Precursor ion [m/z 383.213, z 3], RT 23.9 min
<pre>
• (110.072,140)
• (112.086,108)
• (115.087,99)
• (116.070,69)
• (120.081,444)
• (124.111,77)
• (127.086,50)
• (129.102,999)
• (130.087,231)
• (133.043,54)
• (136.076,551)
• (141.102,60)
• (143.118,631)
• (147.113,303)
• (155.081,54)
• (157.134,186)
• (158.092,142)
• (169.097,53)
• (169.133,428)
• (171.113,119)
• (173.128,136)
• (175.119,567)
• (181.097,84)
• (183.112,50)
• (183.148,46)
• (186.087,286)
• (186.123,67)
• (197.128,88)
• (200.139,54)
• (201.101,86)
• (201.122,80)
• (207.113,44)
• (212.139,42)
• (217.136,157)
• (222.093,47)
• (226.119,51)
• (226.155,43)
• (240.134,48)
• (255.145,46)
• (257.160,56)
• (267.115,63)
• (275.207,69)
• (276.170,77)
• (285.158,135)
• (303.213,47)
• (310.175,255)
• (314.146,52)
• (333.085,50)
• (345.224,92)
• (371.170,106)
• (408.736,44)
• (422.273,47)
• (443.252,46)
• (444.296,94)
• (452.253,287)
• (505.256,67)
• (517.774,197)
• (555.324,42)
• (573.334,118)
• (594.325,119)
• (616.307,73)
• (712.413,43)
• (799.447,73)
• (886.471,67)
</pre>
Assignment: LMSSREVGLR
Probability: 99%
PTMs: none
Share of listed intensity explained: 23%
Precursor neutral mass: 1146.617 Da
Order not shown by the fragments: S4-R5, G8-L9
Interpreted peaks: 175.12 y1, 452.25 y8 2+, 517.77 y9 2+, 217.14 a2, 158.09 y1-NH3, 573.33 y5, 112.09 immonium R-NH3, 444.30 y4, 345.22 y3, 799.45 y7-NH3, 886.47 y8-NH3, 443.25 y8-H2O 2+, 408.74 y7 2+, 712.41 y6-NH3, 555.32 y5-H2O

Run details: The sample: run type: standard. Fragmentation | HCD. The peptides are synthetic standards.